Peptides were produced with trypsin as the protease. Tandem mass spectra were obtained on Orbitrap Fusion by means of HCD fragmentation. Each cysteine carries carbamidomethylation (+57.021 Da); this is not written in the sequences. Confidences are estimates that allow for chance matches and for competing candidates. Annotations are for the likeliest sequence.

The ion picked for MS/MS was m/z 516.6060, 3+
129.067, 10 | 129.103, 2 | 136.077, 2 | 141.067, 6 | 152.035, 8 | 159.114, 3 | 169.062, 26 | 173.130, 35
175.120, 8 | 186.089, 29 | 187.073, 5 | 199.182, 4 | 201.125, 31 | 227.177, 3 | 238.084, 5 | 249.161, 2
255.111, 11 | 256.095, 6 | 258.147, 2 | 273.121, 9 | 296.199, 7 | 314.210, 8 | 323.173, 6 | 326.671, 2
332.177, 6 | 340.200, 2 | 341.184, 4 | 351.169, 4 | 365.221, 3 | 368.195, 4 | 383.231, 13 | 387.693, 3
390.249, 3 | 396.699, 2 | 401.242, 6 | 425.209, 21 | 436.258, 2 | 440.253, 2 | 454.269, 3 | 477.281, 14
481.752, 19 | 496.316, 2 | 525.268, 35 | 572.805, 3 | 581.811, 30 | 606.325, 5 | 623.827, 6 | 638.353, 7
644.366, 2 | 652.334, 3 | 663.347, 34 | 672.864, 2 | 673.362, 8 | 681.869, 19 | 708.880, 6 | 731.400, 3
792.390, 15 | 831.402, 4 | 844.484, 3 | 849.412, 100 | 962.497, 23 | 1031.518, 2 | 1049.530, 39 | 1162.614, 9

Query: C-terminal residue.
R, that is, arginine.

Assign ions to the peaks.
169.062  b2-NH3
173.130  int. SL-CO
175.120  y1
186.089  b2
187.073  int. GE
199.182  int. LL-CO
201.125  int. SL
227.177  int. LL
255.111  b3-H2O
256.095  b3-NH3
258.147  int. SIG
273.121  b3
296.199  int. SLL-H2O
314.210  int. SLL
323.173  y6-H2O++
332.177  y6++
368.195  b4-H2O
387.693  y7-H2O++
390.249  y3
396.699  y7++
401.242  int. SLLS
425.209  y8++
477.281  y4
481.752  y9++
525.268  y10++
572.805  y11-H2O++
581.811  y11++
606.325  y5
638.353  y12++
663.347  y6
672.864  y13-H2O++
673.362  y13-NH3++
681.869  y13++
792.390  y7
831.402  y8-H2O
849.412  y8
962.497  y9
1031.518  y10-H2O
1049.530  y10
1162.614  y11

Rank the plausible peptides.
GQSLLSIGEGESSKR
Probability: 99%

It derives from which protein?
TldE/PmbA protein, part of proposed TldE/TldD proteolytic complex (KsCSTR_33570, Q1Q4D3, Kuenenia stuttgartiensis), residues 174 to 188; it is shared, with other genes numbering 1.

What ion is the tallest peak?
m/z 849.412 is assigned as y8, that is, the last 8 residues (GEGESSKR), charge 1+.